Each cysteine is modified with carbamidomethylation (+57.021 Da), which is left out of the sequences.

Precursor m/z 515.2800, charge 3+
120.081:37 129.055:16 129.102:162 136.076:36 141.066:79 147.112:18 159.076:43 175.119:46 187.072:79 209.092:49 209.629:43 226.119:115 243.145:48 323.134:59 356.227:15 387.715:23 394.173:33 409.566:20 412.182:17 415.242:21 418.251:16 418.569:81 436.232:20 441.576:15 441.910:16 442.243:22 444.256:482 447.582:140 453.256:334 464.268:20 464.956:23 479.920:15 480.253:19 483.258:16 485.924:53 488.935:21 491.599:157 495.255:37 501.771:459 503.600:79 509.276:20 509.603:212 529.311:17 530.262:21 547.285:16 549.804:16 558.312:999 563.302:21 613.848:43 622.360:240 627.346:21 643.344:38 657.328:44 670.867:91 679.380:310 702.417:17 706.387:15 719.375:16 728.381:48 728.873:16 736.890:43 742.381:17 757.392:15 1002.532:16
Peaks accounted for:
| m/z | ion |
|---|---|
| 175.119 | y1 +R |
| 418.251 | y3 +RS |
| 209.629 | y3^2 |
| 387.715 | y6^2 +NLE |
| 444.256 | y7^2 +I |
| 1002.532 | y8 +D |
| 501.771 | y8^2 |
| 558.312 | y9^2 +L |
| 622.360 | y10^2 +K |
| 415.242 | y10^3 |
| 679.380 | y11^2 +N |
| 453.256 | y11^3 |
| 736.890 | y12^2 +D |
| 491.599 | y12^3 |
| 187.072 | b2 +AD |
| 530.262 | y4-17 |
| 643.344 | y5-17 |
| 757.392 | y6-17 |
| 549.804 | y9-17^2 |
| 613.848 | y10-17^2 |
| 670.867 | y11-17^2 |
| 728.381 | y12-17^2 |
| 412.182 | b4-17 |
| 159.076 | a2 |
| 509.276 | parent-18^3 |
| 509.603 | parent-17^3 |
| 243.145 | int(NK) |
| 356.227 | int(NKL) |
Proposed peptide: ADNKLDINLERSR
How sure: 0.99
Modified residues: none
Elemental formula: C63H110N22O23
Monoisotopic mass: 1542.8114 Da
Explained intensity: 74%
Species: Homo sapiens
Residues the ladder does not order: N8-E10, R11-S12

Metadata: The sample material stems from Homo sapiens. Cleaved with trypsin. Fragmentation method: HCD.